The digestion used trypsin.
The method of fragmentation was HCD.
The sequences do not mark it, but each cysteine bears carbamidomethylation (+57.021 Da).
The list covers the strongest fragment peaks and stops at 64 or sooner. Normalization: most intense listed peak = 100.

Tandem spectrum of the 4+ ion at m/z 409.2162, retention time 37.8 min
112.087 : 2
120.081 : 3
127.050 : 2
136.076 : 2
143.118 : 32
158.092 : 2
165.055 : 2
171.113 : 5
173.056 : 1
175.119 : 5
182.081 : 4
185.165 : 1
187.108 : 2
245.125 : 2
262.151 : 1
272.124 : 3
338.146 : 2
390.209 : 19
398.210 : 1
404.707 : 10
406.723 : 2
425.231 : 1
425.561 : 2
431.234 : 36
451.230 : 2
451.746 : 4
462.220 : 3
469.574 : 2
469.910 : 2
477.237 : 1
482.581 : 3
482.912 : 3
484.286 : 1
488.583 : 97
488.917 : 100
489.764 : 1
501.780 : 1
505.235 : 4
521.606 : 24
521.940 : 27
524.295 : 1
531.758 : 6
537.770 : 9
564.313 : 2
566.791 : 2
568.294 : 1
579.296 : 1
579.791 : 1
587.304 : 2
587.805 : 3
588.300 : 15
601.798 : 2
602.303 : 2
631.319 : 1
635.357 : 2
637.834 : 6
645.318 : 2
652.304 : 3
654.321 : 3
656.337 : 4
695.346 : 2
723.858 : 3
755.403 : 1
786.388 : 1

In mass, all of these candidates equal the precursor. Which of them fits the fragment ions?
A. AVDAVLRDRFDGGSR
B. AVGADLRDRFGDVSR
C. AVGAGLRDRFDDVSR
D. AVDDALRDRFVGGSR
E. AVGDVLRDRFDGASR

Choice E (AVGDVLRDRFDGASR). b and y ions that find a matching peak: 5 for A, 6 for B, 7 for C, 5 for D and 13 for E.

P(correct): 99%
Ion assignments: 175.119 y1, 262.151 y2, 390.209 y4, 505.235 y5, 652.304 y6, 404.707 y7^2, 462.220 y8^2, 398.210 y10^3, 431.234 y11^3, 469.574 y12^3, 488.583 y13^3, 521.606 y14^3, 171.113 b2, 158.092 y1-NH3, 245.125 y2-NH3, 531.758 y9-NH3^2, 587.805 y10-H2O^2, 588.300 y10-NH3^2, 637.834 y11-NH3^2, 695.346 y12-NH3^2, 723.858 y13-NH3^2, 143.118 a2, 173.056 int(GD), 272.124 int(VGD), 484.286 int(DVLR), 112.087 Imm-R-NH3, 120.081 Imm-F, 469.910 y12^3 iso1, 488.917 y13^3 iso1, 521.940 y14^3 iso1